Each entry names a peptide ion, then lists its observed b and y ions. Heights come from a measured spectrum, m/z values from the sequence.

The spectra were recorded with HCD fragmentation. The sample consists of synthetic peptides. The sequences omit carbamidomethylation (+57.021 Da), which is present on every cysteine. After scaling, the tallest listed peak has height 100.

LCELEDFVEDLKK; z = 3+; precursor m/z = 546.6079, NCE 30
1) 147.113 / 16 [y1]
2) 274.122 / 37 [b2]
3) 275.208 / 20 [y2]
4) 316.684 / 4 [y5 2+]
5) 366.219 / 13 [y6 2+]
6) 388.292 / 22 [y3]
7) 403.165 / 41 [b3]
8) 439.753 / 11 [y7 2+]
9) 497.266 / 8 [y8 2+]
10) 503.319 / 30 [y4]
11) 516.249 / 15 [b4]
12) 561.787 / 15 [y9 2+]
13) 618.330 / 22 [y10 2+]
14) 632.361 / 100 [y5]
15) 645.291 / 7 [b5]
16) 682.851 / 46 [y11 2+]
17) 731.430 / 48 [y6]
18) 760.318 / 38 [b6]
19) 762.866 / 80 [y12 2+]
20) 878.498 / 27 [y7]
21) 907.387 / 17 [b7]
22) 993.525 / 37 [y8]
23) 1122.568 / 33 [y9]
24) 1235.652 / 18 [y10]

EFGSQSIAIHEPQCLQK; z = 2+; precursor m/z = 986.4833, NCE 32
1) 147.113 / 9 [y1]
2) 275.171 / 10 [y2]
3) 277.118 / 8 [b2]
4) 334.140 / 2 [b3]
5) 388.255 / 8 [y3]
6) 421.172 / 4 [b4]
7) 520.253 / 4 [y8 2+]
8) 548.286 / 17 [y4]
9) 636.262 / 6 [b6]
10) 676.345 / 4 [y5]
11) 712.372 / 5 [y12 2+]
12) 773.397 / 100 [y6]
13) 776.401 / 4 [y13 2+]
14) 819.917 / 3 [y14 2+]
15) 820.384 / 7 [b8]
16) 848.428 / 7 [y15 2+]
17) 902.440 / 23 [y7]
18) 921.962 / 3 [y16 2+]
19) 1039.499 / 47 [y8]
20) 1070.526 / 10 [b10]
21) 1152.583 / 21 [y9]
22) 1199.569 / 15 [b11]
23) 1223.620 / 34 [y10]
24) 1296.622 / 3 [b12]
25) 1336.704 / 10 [y11]
26) 1423.736 / 16 [y12]
27) 1584.711 / 4 [b14]
28) 1697.795 / 4 [b15]

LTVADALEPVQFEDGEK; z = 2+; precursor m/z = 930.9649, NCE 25
1) 147.113 / 2 [y1]
2) 215.139 / 8 [b2]
3) 276.155 / 1 [y2]
4) 314.207 / 6 [b3]
5) 333.177 / 4 [y3]
6) 385.245 / 8 [b4]
7) 448.204 / 4 [y4]
8) 500.271 / 10 [b5]
9) 524.751 / 1 [y9 2+]
10) 571.309 / 16 [b6]
11) 577.246 / 5 [y5]
12) 589.272 / 1 [y10 2+]
13) 645.814 / 1 [y11 2+]
14) 681.333 / 1 [y12 2+]
15) 684.393 / 10 [b7]
16) 724.315 / 8 [y6]
17) 738.846 / 1 [y13 2+]
18) 774.365 / 1 [y14 2+]
19) 813.435 / 13 [b8]
20) 823.899 / 2 [y15 2+]
21) 852.373 / 6 [y7]
22) 874.423 / 1 [y16 2+]
23) 910.488 / 1 [b9]
24) 951.442 / 2 [y8]
25) 1009.556 / 1 [b10]
26) 1048.495 / 100 [y9]
27) 1137.615 / 1 [b11]
28) 1177.537 / 44 [y10]
29) 1284.683 / 1 [b12]
30) 1290.621 / 24 [y11]
31) 1361.658 / 12 [y12]
32) 1413.726 / 1 [b13]
33) 1476.685 / 14 [y13]
34) 1528.753 / 1 [b14]
35) 1547.722 / 9 [y14]
36) 1646.791 / 2 [y15]
37) 1714.817 / 1 [b16]

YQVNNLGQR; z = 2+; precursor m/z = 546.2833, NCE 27
1) 175.119 / 3 [y1]
2) 292.129 / 63 [b2]
3) 303.178 / 2 [y2]
4) 351.188 / 1 [y6 2+]
5) 360.199 / 17 [y3]
6) 391.198 / 8 [b3]
7) 400.722 / 1 [y7 2+]
8) 464.752 / 5 [y8 2+]
9) 473.283 / 7 [y4]
10) 505.241 / 2 [b4]
11) 587.326 / 10 [y5]
12) 619.283 / 1 [b5]
13) 701.369 / 44 [y6]
14) 732.367 / 2 [b6]
15) 800.437 / 100 [y7]
16) 928.496 / 5 [y8]

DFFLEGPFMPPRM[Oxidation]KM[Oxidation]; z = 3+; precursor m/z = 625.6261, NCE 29
1) 166.053 / 56 [y1]
2) 221.095 / 34 [y3 2+]
3) 263.103 / 100 [b2]
4) 396.199 / 5 [y6 2+]
5) 410.171 / 25 [b3]
6) 523.255 / 8 [b4]
7) 583.780 / 16 [y9 2+]
8) 612.290 / 54 [y10 2+]
9) 676.812 / 45 [y11 2+]
10) 733.354 / 44 [y12 2+]
11) 791.390 / 43 [y6]
12) 806.888 / 28 [y13 2+]

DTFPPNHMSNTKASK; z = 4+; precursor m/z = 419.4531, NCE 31
1) 147.113 / 100 [y1]
2) 217.082 / 35 [b2]
3) 234.145 / 38 [y2]
4) 305.182 / 30 [y3]
5) 437.887 / 76 [y12 3+]
6) 502.253 / 33 [y9 2+]
7) 607.801 / 66 [y11 2+]
8) 648.367 / 11 [y6]
9) 656.327 / 27 [y12 2+]
10) 721.330 / 43 [b13 2+]
11) 735.400 / 45 [y7]
12) 866.440 / 23 [y8]
13) 1003.499 / 10 [y9]

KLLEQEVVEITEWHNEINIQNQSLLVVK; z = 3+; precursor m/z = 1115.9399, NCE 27
1) 147.113 / 22 [y1]
2) 242.186 / 15 [b2]
3) 246.181 / 57 [y2]
4) 345.250 / 50 [y3]
5) 355.270 / 28 [b3]
6) 458.334 / 35 [y4]
7) 484.313 / 31 [b4]
8) 658.450 / 24 [y6]
9) 741.414 / 25 [b6]
10) 840.483 / 34 [b7]
11) 867.957 / 35 [b14 2+]
12) 874.986 / 40 [y15 2+]
13) 900.551 / 29 [y8]
14) 924.978 / 48 [b15 2+]
15) 939.551 / 32 [b8]
16) 968.026 / 53 [y16 2+]
17) 989.499 / 99 [b16 2+]
18) 1028.610 / 50 [y9]
19) 1032.547 / 33 [y17 2+]
20) 1046.042 / 100 [b17 2+]
21) 1068.594 / 31 [b9]
22) 1083.071 / 26 [y18 2+]
23) 1103.063 / 70 [b18 2+]
24) 1139.613 / 18 [y19 2+]
25) 1141.694 / 29 [y10]
26) 1159.605 / 73 [b19 2+]
27) 1181.678 / 37 [b10]
28) 1204.134 / 35 [y20 2+]
29) 1223.634 / 56 [b20 2+]
30) 1253.669 / 32 [y21 2+]
31) 1255.737 / 93 [y11]
32) 1280.656 / 37 [b21 2+]
33) 1303.203 / 40 [y22 2+]
34) 1367.724 / 33 [y23 2+]
35) 1388.201 / 19 [b23 2+]
36) 1411.768 / 40 [b12]
37) 1431.753 / 29 [y24 2+]
38) 1444.743 / 17 [b24 2+]
39) 1496.275 / 32 [y25 2+]
40) 1497.864 / 31 [y13]
41) 1550.819 / 16 [b26 2+]
42) 1552.817 / 22 [y26 2+]
43) 1597.847 / 29 [b13]
44) 1611.906 / 54 [y14]

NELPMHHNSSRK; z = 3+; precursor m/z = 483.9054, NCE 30
1) 147.113 / 13 [y1]
2) 244.093 / 25 [b2]
3) 357.177 / 9 [b3]
4) 364.694 / 3 [y6 2+]
5) 433.223 / 16 [y7 2+]
6) 477.278 / 2 [y4]
7) 498.743 / 9 [y8 2+]
8) 547.270 / 100 [y9 2+]
9) 591.321 / 10 [y5]
10) 603.812 / 36 [y10 2+]
11) 668.333 / 8 [y11 2+]
12) 728.380 / 15 [y6]
13) 865.439 / 4 [y7]

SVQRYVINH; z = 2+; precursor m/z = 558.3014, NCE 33
1) 156.077 / 100 [y1]
2) 187.108 / 5 [b2]
3) 270.120 / 37 [y2]
4) 315.166 / 1 [b3]
5) 317.669 / 1 [b5 2+]
6) 367.203 / 2 [b6 2+]
7) 383.204 / 9 [y3]
8) 465.251 / 5 [y7 2+]
9) 471.267 / 8 [b4]
10) 482.272 / 2 [y4]
11) 514.785 / 1 [y8 2+]
12) 634.331 / 9 [b5]
13) 645.336 / 3 [y5]
14) 733.399 / 36 [b6]
15) 801.437 / 3 [y6]
16) 846.483 / 50 [b7]
17) 929.495 / 8 [y7]
18) 960.526 / 80 [b8]

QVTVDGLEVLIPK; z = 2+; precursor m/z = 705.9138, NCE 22
1) 147.113 / 7 [y1]
2) 228.134 / 40 [b2]
3) 244.166 / 100 [y2]
4) 329.182 / 10 [b3]
5) 357.250 / 20 [y3]
6) 428.250 / 11 [b4]
7) 641.884 / 10 [y12 2+]
8) 698.445 / 11 [y6]
9) 983.577 / 49 [y9]
10) 1054.578 / 18 [b10]
11) 1082.646 / 15 [y10]
12) 1167.662 / 19 [b11]
13) 1183.693 / 42 [y11]